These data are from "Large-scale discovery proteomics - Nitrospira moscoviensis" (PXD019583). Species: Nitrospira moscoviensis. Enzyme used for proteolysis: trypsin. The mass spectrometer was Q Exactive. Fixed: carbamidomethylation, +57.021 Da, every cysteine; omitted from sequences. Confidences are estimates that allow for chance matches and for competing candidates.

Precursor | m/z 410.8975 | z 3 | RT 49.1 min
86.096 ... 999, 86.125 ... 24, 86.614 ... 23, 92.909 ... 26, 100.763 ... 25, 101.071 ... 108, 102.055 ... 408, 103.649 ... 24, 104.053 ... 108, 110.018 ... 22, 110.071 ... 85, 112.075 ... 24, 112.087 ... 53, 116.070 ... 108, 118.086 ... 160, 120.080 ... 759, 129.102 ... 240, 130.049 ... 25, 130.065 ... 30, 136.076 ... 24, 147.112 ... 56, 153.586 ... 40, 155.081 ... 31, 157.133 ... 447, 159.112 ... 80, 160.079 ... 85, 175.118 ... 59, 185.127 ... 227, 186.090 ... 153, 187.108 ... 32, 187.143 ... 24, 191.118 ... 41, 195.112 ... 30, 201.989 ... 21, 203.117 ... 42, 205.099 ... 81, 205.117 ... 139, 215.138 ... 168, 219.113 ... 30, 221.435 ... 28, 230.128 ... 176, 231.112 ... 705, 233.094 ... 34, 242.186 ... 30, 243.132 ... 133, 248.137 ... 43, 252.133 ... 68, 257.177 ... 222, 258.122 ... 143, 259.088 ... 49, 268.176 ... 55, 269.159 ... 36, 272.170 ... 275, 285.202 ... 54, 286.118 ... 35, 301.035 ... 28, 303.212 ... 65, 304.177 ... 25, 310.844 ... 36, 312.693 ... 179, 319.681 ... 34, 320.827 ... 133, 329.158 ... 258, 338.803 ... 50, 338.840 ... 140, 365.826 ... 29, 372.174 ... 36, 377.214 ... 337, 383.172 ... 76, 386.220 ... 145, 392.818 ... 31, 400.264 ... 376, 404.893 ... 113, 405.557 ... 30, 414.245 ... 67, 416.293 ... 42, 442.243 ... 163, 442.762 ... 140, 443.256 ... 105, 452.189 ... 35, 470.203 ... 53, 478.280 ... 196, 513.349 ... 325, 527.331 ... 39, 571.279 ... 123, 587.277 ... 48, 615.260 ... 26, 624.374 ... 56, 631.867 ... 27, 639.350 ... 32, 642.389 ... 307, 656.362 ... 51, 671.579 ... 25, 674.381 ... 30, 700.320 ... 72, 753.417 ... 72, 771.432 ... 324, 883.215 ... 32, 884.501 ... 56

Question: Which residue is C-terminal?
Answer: P, that is, proline.

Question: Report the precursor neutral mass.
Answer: 1229.671 Da, the result of (m/z minus 1.00728) times 3.

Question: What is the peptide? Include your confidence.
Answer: QFALEELKRP (99%)

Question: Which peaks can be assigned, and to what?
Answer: 116.070 is y1+, 272.170 is y2+, 400.264 is y3+, 513.349 is y4+, 257.177 is y4++, 642.389 is y5+, 771.432 is y6+, 386.220 is y6++, 442.762 is y7++, 478.280 is y8++, 624.374 is y5-H2O+, 312.693 is y5-H2O++, 753.417 is y6-H2O+, 377.214 is y6-H2O++, 258.122 is b2-H2O+, 329.158 is b3-H2O+, 442.243 is b4-H2O+, 571.279 is b5-H2O+, 700.320 is b6-H2O+, 101.071 is a1+, 248.137 is a2+, 404.893 is precursor-H2O+++, 157.133 is AL-CO internal, 185.127 is AL internal, 191.118 is FA-CO internal, 215.138 is LE-CO internal, 219.113 is FA internal, 242.186 is LK internal, 243.132 is LE internal, 259.088 is EE internal, 285.202 is KR internal, 372.174 is LEE internal, 527.331 is ELKR internal, 86.096 is immonium L/I, 102.055 is immonium E, 112.087 is immonium R-NH3, 120.080 is immonium F